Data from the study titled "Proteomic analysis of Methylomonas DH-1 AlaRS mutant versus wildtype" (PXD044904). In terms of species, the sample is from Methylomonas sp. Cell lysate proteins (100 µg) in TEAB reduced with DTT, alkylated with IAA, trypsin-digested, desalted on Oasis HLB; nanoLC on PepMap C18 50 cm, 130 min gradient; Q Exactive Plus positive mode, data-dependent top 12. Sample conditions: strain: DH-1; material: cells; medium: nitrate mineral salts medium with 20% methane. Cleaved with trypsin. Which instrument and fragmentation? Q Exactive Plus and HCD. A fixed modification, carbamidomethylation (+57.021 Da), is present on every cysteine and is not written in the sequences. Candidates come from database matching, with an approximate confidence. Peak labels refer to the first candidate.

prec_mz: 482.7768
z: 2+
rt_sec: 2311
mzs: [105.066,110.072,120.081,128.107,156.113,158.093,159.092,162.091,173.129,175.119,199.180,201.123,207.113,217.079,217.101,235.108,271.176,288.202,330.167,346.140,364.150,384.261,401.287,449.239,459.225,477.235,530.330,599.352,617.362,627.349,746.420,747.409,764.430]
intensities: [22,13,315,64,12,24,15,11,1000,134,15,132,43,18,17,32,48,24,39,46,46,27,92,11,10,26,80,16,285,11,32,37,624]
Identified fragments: 175.119 is y1, 288.202 is y2, 401.287 is y3, 530.330 is y4, 617.362 is y5, 764.430 is y6, 201.123 is b2, 158.093 is y1-NH3, 271.176 is y2-NH3, 384.261 is y3-NH3, 599.352 is y5-H2O, 746.420 is y6-H2O, 747.409 is y6-NH3, 173.129 is a2, 207.113 is internal FS-CO, 235.108 is internal FS, 330.167 is internal SEL, 346.140 is internal FSE-H2O, 364.150 is internal FSE, 477.235 is internal IFSE, 120.081 is imm(F)
Sequence: SIFSELLR
Confidence: 0.99
Modifications: none; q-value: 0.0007; Neutral mass: 963.539 Da; Order taken from the database: S1-I2